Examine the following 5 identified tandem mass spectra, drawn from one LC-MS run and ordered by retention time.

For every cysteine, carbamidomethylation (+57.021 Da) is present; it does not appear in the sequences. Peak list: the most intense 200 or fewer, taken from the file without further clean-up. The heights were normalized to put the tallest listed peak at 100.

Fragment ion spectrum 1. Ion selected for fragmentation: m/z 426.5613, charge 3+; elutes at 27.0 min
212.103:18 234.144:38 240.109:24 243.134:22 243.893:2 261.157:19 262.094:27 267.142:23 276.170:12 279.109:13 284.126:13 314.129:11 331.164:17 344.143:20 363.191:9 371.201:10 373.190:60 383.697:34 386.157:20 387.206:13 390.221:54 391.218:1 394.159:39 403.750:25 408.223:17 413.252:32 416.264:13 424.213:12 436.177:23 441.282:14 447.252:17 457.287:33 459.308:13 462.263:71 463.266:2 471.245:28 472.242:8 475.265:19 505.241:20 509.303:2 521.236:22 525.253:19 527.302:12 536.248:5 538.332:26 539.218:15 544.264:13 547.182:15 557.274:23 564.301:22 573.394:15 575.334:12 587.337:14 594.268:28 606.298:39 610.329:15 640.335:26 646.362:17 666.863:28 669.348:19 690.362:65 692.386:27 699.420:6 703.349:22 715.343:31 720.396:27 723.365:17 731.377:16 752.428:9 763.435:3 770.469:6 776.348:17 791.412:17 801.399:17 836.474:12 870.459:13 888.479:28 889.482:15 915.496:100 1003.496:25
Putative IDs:
- FKNPTDIDLSK (prob. 99%)
Assignments:
* 234.144 = y2
* 276.170 = b2
* 344.143 = internal-DID
* 373.190 = b3-NH3
* 387.206 = y7-H2O²⁺
* 390.221 = b3
* 462.263 = y4
* 463.266 = y4 13C
* 557.274 = b10-H2O²⁺
* 575.334 = y5
* 690.362 = y6
* 703.349 = b6
* 791.412 = y7
* 870.459 = y8-H2O
* 888.479 = y8
* 889.482 = y8 13C

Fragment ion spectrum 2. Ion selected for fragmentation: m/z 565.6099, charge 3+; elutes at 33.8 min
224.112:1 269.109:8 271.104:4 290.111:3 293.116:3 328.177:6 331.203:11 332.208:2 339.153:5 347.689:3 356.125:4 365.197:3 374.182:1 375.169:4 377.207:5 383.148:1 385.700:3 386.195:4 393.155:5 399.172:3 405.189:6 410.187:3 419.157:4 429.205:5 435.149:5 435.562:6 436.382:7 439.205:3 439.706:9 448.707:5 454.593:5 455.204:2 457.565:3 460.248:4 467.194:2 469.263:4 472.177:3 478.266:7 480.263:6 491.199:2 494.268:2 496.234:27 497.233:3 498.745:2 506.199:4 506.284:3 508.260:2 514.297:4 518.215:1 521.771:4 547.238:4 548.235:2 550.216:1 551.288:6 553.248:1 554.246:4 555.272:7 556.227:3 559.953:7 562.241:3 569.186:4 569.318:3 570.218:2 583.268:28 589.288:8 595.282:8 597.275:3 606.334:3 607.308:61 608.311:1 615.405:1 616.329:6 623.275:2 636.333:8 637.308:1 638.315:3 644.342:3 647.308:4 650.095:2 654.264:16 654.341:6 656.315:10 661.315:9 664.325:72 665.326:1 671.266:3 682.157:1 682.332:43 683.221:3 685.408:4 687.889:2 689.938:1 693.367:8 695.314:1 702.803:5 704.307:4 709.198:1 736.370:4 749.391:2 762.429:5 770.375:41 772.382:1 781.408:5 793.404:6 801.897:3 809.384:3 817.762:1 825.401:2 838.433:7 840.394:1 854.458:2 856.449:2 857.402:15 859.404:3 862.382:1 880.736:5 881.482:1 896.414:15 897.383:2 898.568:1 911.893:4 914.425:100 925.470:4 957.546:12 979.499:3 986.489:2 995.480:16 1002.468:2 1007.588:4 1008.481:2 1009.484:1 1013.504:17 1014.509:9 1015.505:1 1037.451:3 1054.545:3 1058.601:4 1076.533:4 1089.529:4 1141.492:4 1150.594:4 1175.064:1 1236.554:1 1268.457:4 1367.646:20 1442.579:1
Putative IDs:
- MHNLSVVGSYEFSPK (prob. 99%)
Assignments:
* 269.109 = b2
* 293.116 = internal-YE
* 331.203 = y3
* 332.208 = y3 13C
* 365.197 = internal-HNL
* 383.148 = b3
* 429.205 = y7²⁺
* 448.707 = y8-H2O²⁺
* 460.248 = y4-H2O
* 478.266 = y4
* 496.234 = b4
* 497.233 = b4 13C
* 498.745 = y9-NH3²⁺
* 555.272 = a5
* 583.268 = b5
* 589.288 = y5-H2O
* 607.308 = y5
* 608.311 = y5 13C
* 654.341 = a6
* 664.325 = b6-H2O
* 665.326 = b6-H2O 13C
* 682.332 = b6
* 770.375 = y6
* 781.408 = b7
* 838.433 = b8
* 840.394 = y7-NH3
* 857.402 = y7
* 896.414 = y8-H2O
* 914.425 = y8
* 925.470 = b9
* 995.480 = y9-H2O
* 1013.504 = y9
* 1014.509 = y9 13C
* 1015.505 = y9 13C2

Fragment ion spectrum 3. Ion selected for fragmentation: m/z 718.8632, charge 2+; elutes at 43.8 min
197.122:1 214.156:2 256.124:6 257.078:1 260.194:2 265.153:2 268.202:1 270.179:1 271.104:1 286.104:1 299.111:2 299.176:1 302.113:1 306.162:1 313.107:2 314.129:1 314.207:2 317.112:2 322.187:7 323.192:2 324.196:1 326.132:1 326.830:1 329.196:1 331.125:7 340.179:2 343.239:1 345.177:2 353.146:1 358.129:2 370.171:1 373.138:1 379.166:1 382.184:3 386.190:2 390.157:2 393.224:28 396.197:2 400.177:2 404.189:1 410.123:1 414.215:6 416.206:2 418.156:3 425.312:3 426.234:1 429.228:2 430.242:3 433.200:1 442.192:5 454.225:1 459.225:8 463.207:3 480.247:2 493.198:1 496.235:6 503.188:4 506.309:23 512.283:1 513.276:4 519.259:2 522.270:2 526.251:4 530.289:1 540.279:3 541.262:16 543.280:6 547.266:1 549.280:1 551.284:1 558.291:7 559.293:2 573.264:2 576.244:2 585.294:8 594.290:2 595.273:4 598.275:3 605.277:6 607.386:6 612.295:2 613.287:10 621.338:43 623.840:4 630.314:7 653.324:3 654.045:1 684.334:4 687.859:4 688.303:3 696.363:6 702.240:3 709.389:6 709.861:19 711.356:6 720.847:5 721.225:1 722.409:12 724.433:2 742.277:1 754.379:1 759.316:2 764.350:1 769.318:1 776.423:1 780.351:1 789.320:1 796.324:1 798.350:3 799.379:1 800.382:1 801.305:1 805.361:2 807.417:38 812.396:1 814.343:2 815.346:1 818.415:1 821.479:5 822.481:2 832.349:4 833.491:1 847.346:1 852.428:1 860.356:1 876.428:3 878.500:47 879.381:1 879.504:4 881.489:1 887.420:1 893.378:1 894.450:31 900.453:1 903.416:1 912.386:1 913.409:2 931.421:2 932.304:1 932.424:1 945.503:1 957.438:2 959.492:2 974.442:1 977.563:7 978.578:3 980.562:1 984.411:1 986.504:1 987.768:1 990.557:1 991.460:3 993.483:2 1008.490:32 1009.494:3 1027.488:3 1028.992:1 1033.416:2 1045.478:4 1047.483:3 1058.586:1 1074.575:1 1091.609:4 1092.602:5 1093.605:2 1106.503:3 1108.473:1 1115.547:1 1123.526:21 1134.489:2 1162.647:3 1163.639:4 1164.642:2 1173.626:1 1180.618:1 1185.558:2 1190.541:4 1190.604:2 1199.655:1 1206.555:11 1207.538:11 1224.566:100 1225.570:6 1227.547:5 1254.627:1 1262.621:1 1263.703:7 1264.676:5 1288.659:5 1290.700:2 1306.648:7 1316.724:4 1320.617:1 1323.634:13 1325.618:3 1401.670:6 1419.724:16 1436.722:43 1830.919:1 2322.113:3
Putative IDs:
- LVTDNSWDIAFR (prob. 99%)
Assignments:
* 302.113 = internal-WD
* 314.207 = b3
* 317.112 = internal-DNS
* 322.187 = y2
* 323.192 = y2 13C
* 331.125 = internal-TDN
* 393.224 = y3
* 418.156 = internal-TDNS
* 429.228 = b4
* 496.235 = y8-NH3²⁺
* 503.188 = internal-DNSW
* 506.309 = y4
* 526.251 = b5-NH3
* 543.280 = b5
* 612.295 = b6-H2O
* 613.287 = b6-NH3
* 621.338 = y5
* 630.314 = b6
* 653.324 = y11-H2O²⁺
* 709.861 = parent-H2O²⁺
* 807.417 = y6
* 876.428 = y7-H2O
* 894.450 = y7
* 903.416 = a8
* 913.409 = b8-H2O
* 931.421 = b8
* 932.424 = b8 13C
* 991.460 = y8-NH3
* 1008.490 = y8
* 1009.494 = y8 13C
* 1027.488 = b9-NH3
* 1106.503 = y9-NH3
* 1115.547 = b10
* 1123.526 = y9
* 1206.555 = y10-H2O
* 1207.538 = y10-NH3
* 1224.566 = y10
* 1225.570 = y10 13C
* 1262.621 = b11
* 1323.634 = y11
* 1436.722 = parent
Likely co-fragmented peptide: TATANVGVDFSILK/2 at m/z 718.39, with b4 345.177, b6 558.291, y5 607.386, y6 722.409, y7 821.479, y8 878.500, y9 977.563, y10 1091.609, y11 1162.647, y12 1263.703

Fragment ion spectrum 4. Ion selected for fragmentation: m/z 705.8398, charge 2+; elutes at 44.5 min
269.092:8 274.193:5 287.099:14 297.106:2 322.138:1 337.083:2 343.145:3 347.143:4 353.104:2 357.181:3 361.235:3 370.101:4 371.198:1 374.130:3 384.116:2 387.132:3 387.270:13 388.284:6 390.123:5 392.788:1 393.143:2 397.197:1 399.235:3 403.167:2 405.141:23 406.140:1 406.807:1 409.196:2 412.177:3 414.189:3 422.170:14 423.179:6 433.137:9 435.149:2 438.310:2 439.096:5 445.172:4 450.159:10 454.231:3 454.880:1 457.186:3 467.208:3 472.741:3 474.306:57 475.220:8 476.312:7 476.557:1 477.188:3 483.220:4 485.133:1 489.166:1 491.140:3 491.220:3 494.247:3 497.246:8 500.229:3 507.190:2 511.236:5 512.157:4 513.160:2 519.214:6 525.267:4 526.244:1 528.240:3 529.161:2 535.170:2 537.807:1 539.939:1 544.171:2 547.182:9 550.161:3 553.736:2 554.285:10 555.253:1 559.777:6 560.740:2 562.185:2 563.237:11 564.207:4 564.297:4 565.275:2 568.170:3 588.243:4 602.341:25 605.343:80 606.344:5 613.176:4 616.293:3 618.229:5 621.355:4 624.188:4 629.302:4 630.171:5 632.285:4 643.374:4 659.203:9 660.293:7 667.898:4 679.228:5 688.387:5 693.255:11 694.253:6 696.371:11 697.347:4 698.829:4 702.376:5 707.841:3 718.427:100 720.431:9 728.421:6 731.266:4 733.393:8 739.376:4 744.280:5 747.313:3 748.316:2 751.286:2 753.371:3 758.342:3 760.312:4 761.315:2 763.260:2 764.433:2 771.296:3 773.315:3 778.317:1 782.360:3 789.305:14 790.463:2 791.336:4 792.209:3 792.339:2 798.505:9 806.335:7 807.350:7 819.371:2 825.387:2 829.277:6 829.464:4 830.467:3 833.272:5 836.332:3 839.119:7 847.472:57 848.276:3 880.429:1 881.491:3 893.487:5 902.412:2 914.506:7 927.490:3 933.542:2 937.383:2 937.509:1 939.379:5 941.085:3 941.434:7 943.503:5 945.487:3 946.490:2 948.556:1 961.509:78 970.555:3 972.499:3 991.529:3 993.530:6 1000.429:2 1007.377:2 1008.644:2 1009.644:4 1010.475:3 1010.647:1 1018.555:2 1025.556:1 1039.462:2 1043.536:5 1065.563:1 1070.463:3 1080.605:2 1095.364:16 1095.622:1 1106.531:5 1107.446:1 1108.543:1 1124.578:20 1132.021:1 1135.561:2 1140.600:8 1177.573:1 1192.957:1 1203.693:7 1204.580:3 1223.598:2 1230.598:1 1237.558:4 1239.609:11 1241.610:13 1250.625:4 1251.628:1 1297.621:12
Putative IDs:
- GNDYNELMSLVR (prob. 99%)
Assignments:
* 269.092 = b3-H2O
* 274.193 = y2
* 287.099 = b3
* 387.270 = y3
* 393.143 = internal-NDY
* 422.170 = a4
* 433.137 = b4-NH3
* 450.159 = b4
* 472.741 = y8-NH3²⁺
* 474.306 = y4
* 547.182 = b5-NH3
* 554.285 = y9-NH3²⁺
* 564.207 = b5
* 605.343 = y5
* 606.344 = y5 13C
* 693.255 = b6
* 694.253 = b6 13C
* 718.427 = y6
* 789.305 = b7-NH3
* 806.335 = b7
* 829.464 = y7-H2O
* 830.467 = y7-H2O 13C
* 847.472 = y7
* 937.383 = b8
* 943.503 = y8-H2O
* 961.509 = y8
* 1007.377 = b9-NH3
* 1124.578 = y9
* 1239.609 = y10

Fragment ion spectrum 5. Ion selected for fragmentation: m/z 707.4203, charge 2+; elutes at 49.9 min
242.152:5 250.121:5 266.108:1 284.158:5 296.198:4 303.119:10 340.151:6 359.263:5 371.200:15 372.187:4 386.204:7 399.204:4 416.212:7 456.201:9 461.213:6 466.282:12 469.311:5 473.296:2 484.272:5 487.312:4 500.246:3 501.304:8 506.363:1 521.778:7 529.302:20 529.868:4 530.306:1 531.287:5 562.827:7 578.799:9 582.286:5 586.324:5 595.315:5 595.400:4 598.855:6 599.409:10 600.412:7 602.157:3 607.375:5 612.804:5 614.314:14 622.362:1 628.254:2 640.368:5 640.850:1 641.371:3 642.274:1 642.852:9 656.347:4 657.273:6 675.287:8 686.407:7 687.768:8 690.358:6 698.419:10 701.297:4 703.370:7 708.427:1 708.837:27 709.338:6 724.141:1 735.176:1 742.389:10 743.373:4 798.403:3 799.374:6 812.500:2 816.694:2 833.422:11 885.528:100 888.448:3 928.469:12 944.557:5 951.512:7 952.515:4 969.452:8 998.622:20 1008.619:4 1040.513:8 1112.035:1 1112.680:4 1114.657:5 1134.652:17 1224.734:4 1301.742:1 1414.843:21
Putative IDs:
- ISTNIGDIIQIVK (prob. 90%)
Assignments:
* 284.158 = b3-H2O
* 359.263 = y3
* 386.204 = internal-TNIG
* 416.212 = b4
* 469.311 = y4-H2O
* 501.304 = a5
* 529.302 = b5
* 530.306 = b5 13C
* 586.324 = b6
* 598.855 = y11-NH3²⁺
* 698.419 = parent-H2O²⁺
* 885.528 = y8
* 998.622 = y9
* 1112.680 = y10

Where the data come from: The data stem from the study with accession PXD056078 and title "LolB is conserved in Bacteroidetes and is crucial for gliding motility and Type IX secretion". Sample from Flavobacterium johnsoniae. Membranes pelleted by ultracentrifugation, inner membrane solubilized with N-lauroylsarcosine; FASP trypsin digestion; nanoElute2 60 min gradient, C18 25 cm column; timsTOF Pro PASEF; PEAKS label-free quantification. Protein digestion was performed with trypsin. The peptides were measured on timsTOF Pro.